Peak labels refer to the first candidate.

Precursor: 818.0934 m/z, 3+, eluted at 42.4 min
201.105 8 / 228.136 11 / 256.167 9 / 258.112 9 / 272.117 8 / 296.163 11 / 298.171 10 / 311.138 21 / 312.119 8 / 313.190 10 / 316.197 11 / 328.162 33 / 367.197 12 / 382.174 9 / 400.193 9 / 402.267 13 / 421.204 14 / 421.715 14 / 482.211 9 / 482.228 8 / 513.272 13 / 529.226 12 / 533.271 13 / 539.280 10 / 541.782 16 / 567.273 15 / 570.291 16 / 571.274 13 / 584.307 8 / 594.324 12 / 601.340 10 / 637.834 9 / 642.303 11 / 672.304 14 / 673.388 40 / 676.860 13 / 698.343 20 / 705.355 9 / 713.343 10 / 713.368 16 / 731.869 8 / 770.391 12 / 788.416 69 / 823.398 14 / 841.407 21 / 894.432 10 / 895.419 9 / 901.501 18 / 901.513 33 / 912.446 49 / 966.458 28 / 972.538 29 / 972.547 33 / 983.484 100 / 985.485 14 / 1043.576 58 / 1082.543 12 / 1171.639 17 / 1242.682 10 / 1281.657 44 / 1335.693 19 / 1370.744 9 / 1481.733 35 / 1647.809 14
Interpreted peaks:
y4 402.267
y7 +AEA 673.388
y8 +D 788.416
y9 +L 901.501
y10 +A 972.538
y11 +A 1043.576
y12 +Q 1171.639
y13 +A 1242.682
y14 +Q 1370.744
b3 +QAI 313.190
b5 +AE 513.272
b6 +A 584.307
b8 +QE 841.407
b9 +A 912.446
b10 +A 983.484
b11 +V 1082.543
b13 +QA 1281.657
y14-H2O(2+) 676.860
b3-NH3 296.163
b4-NH3 367.197
b6-NH3 567.273
b8-H2O 823.398
b9-H2O 894.432
b9-NH3 895.419
b10-NH3 966.458
int VQ 228.136
int AIA 256.167
int QAQ 328.162
Hits:
1) QAIAEAQEAAVQAQAALDAEALAAK - high
PTMs: none | Share of listed intensity explained: 58% | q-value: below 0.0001 | Source protein: Uncharacterized protein (CCNA_03888, A0A0H3ICY1) | Protein's organism: Caulobacter vibrioides | Measured neutral mass: 2451.258 Da | Order not shown by the fragments: Q1-I3, A4-E5, Q7-E8, A19-A21, L22-K25

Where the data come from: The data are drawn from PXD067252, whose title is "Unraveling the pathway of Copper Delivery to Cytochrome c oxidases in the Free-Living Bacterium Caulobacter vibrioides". In terms of species, the sample is from Caulobacter vibrioides NA1000. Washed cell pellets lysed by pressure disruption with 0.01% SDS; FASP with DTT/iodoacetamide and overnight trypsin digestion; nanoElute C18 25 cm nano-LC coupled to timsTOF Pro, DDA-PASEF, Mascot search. Experimental condition: strain: NA1000; material: whole cells. The digest was prepared with trypsin. Which instrument? timsTOF Pro.